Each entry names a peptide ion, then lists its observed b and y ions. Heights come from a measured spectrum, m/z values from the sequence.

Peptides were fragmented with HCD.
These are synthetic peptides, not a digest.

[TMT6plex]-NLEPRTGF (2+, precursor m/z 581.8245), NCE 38
BEGIN PEAKS
166.086 9 y1
223.108 8 y2
324.155 4 y3
344.213 18 b1
420.250 13 b5²⁺
457.297 21 b2
470.774 2 b6²⁺
499.285 4 b7²⁺
577.309 97 y5
586.340 100 b3
683.393 2 b4
706.352 4 y6
819.436 5 y7
END PEAKS

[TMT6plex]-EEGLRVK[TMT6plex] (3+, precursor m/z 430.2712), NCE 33
BEGIN PEAKS
316.226 5 y3²⁺
359.213 40 b1
376.276 100 y1
401.279 74 y5²⁺
407.735 53 b5²⁺
457.269 13 b6²⁺
465.800 41 y6²⁺
475.344 61 y2
488.255 37 b2
545.277 65 b3
658.361 22 b4
END PEAKS

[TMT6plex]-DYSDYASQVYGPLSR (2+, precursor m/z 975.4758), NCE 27
BEGIN PEAKS
175.119 21 y1
262.151 7 y2
345.197 57 b1
472.288 11 y4
508.260 24 b2
529.309 29 y5
595.292 11 b3
692.373 21 y6
710.319 100 b4
791.441 9 y7
873.383 16 b5
919.500 7 y8
944.420 18 b6
1006.532 12 y9
1031.452 7 b7
1077.569 10 y10
1159.510 11 b8
1240.632 39 y11
1258.579 12 b9
1355.659 4 y12
1421.642 7 b10
1442.691 6 y13
1605.754 7 y14
END PEAKS

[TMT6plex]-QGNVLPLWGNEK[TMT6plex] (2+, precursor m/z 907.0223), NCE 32
BEGIN PEAKS
358.229 18 b1
376.276 22 y1
415.250 7 b2
505.318 7 y2
529.293 28 b3
536.803 2 y7²⁺
619.361 8 y3
628.362 57 b4
676.383 31 y4
741.446 85 b5
838.498 4 b6
862.462 23 y5
951.582 15 b7
975.546 6 y6
1072.599 100 y7
1137.662 7 b8
1185.683 24 y8
1194.683 3 b9
1284.751 5 y9
1308.726 3 b10
1398.794 3 y10
1437.769 5 b11
1455.816 13 y11
END PEAKS

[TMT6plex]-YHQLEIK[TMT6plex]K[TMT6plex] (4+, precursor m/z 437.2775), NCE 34
BEGIN PEAKS
265.650 100 b2²⁺
329.679 44 b3²⁺
367.270 20 y2²⁺
376.276 53 y1
423.812 34 y3²⁺
488.334 56 y4²⁺
530.292 58 b2
544.876 74 y5²⁺
608.905 38 y6²⁺
733.534 4 y2
END PEAKS

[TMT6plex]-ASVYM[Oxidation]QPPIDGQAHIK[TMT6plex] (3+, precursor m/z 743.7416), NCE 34
BEGIN PEAKS
301.207 9 b1
313.713 31 y3²⁺
349.232 13 y4²⁺
376.276 65 y1
388.239 11 b2
413.261 2 y5²⁺
441.772 37 y6²⁺
487.308 37 b3
489.360 51 y2
499.285 15 y7²⁺
555.827 1 y8²⁺
604.353 17 y9²⁺
626.419 40 y3
650.371 55 b4
652.880 100 y10²⁺
697.456 22 y4
797.406 23 b5
825.514 3 y5
870.932 2 b14²⁺
871.958 1 y13²⁺
882.536 18 y6
925.465 44 b6
927.474 6 b15²⁺
997.563 17 y7
1110.647 4 y8
1207.700 12 y9
1304.752 8 y10
END PEAKS

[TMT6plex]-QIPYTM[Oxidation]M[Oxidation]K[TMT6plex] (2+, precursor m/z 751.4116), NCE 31
BEGIN PEAKS
358.229 59 b1
376.276 6 y1
471.313 100 b2
516.259 7 y6²⁺
523.311 3 y2
568.366 2 b3
572.801 3 y7²⁺
670.347 2 y3
731.429 5 b4
771.394 3 y4
832.477 4 b5
1031.510 34 y6
1144.594 7 y7
END PEAKS